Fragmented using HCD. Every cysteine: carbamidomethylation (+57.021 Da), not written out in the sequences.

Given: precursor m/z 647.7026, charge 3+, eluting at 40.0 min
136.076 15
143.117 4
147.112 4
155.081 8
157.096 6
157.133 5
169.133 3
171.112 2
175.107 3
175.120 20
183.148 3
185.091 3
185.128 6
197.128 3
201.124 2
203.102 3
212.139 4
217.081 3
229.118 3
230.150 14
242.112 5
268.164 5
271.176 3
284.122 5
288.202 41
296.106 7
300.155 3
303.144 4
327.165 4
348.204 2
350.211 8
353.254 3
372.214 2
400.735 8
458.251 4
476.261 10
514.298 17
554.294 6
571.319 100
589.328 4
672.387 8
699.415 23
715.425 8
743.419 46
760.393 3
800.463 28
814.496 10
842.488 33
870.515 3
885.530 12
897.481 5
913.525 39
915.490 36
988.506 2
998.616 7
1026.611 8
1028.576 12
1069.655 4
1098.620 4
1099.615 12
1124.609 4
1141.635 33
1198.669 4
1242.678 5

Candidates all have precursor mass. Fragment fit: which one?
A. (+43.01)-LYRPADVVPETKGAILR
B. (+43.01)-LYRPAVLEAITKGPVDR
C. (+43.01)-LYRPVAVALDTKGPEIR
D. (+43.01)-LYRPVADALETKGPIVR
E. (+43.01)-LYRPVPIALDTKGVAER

C
The counts of b and y ions that match are 4 for A, 7 for B, 23 for C, 8 for D and 4 for E.

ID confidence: 99%
Explained peaks: 175.12 [y1], 288.20 [y2], 514.30 [y4], 571.32 [y5], 699.42 [y6], 350.21 [y6++], 800.46 [y7], 400.74 [y7++], 915.49 [y8], 458.25 [y8++], 1028.58 [y9], 1099.62 [y10], 1198.67 [y11], 157.10 [b1], 476.26 [b3], 672.39 [b5], 743.42 [b6], 372.21 [b6++], 842.49 [b7], 913.53 [b8], 1026.61 [b9], 1141.64 [b10], 1242.68 [b11], 271.18 [y2-NH3], 554.29 [y5-NH3], 897.48 [y8-H2O], 1124.61 [b10-NH3], 715.43 [a6], 814.50 [a7], 885.53 [a8], 998.62 [a9], 143.12 [VA-CO internal], 155.08 [GP internal], 157.13 [AL-CO internal], 169.13 [PV-CO internal], 171.11 [VA internal], 185.13 [AL internal], 197.13 [PV internal], 201.12 [LD-CO internal], 212.14 [TK-H2O internal], 217.08 [DT internal], 229.12 [LD internal], 230.15 [TK internal], 268.16 [PVA internal], 284.12 [GPE internal], 300.16 [ALD internal], 136.08 [immonium Y]